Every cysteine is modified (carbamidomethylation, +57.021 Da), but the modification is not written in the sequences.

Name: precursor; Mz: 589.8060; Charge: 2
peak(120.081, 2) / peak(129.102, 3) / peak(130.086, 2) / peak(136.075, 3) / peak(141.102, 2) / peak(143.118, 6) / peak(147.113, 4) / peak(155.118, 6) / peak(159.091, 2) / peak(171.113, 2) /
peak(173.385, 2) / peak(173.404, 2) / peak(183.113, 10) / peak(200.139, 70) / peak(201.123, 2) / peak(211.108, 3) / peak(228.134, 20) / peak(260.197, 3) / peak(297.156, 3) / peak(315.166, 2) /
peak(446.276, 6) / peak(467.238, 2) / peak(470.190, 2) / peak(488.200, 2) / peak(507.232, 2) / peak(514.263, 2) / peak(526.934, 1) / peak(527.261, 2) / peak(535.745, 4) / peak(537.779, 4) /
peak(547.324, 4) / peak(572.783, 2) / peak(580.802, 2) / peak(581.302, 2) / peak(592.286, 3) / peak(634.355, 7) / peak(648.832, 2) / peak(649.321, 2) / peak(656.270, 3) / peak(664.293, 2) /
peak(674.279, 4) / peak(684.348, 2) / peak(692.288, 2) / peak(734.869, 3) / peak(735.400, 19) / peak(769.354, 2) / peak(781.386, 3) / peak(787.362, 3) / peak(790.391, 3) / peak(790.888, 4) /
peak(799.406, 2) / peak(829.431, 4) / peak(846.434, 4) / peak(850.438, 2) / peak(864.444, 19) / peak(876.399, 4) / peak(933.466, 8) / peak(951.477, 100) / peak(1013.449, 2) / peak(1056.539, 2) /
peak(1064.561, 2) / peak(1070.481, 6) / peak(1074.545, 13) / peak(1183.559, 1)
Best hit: NLSETSTWLK
Chance of being right: 99%
Mods: none | Elemental formula: C52H83N13O18 | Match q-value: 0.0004 | Source protein: Depupylase (dop, A0A0D8FXJ8) | Residues: 246-255 | Species: Ferrimicrobium acidiphilum | Measured neutral mass: 1177.597 Da | Cleavage: one end was not made by the enzyme | Residues the ladder does not order: none
Ions assigned:
peak(120.081, 2) ? / peak(129.102, 3) y1-H2O+ / peak(130.086, 2) y1-NH3+ / peak(136.075, 3) ? / peak(141.102, 2) ? / peak(143.118, 6) ? / peak(147.113, 4) y1+ / peak(155.118, 6) ? / peak(159.091, 2) Imm-W / peak(171.113, 2) ? /
peak(173.385, 2) ? / peak(173.404, 2) ? / peak(183.113, 10) int LS-H2O / peak(200.139, 70) a2+ / peak(201.123, 2) int LS / peak(211.108, 3) b2-NH3+ / peak(228.134, 20) b2+ / peak(260.197, 3) y2+ / peak(297.156, 3) b3-H2O+ / peak(315.166, 2) b3+ /
peak(446.276, 6) y3+ / peak(467.238, 2) y8-H2O++ / peak(470.190, 2) ? / peak(488.200, 2) ? / peak(507.232, 2) ? / peak(514.263, 2) ? / peak(526.934, 1) ? / peak(527.261, 2) ? / peak(535.745, 4) ? / peak(537.779, 4) ? /
peak(547.324, 4) y4+ / peak(572.783, 2) ? / peak(580.802, 2) precursor-H2O++ / peak(581.302, 2) precursor-H2O++ isotope / peak(592.286, 3) ? / peak(634.355, 7) y5+ / peak(648.832, 2) ? / peak(649.321, 2) ? / peak(656.270, 3) ? / peak(664.293, 2) ? /
peak(674.279, 4) ? / peak(684.348, 2) ? / peak(692.288, 2) ? / peak(734.869, 3) ? / peak(735.400, 19) y6+ / peak(769.354, 2) ? / peak(781.386, 3) ? / peak(787.362, 3) ? / peak(790.391, 3) ? / peak(790.888, 4) ? /
peak(799.406, 2) ? / peak(829.431, 4) ? / peak(846.434, 4) y7-H2O+ / peak(850.438, 2) ? / peak(864.444, 19) y7+ / peak(876.399, 4) ? / peak(933.466, 8) y8-H2O+ / peak(951.477, 100) y8+ / peak(1013.449, 2) ? / peak(1056.539, 2) ? /
peak(1064.561, 2) y9+ / peak(1070.481, 6) ? / peak(1074.545, 13) ? / peak(1183.559, 1) ?

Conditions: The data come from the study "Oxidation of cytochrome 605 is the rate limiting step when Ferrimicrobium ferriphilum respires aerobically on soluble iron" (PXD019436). The sample was prepared from Ferrimicrobium acidiphilum DSM 19497. Experimental condition: run type: fraction series; strain: DSM 19497; material: cells; fraction: basic reverse phase fraction 09. The proteins had been digested by trypsin. The fragmentation method was HCD, and the measurements were made on Orbitrap Fusion.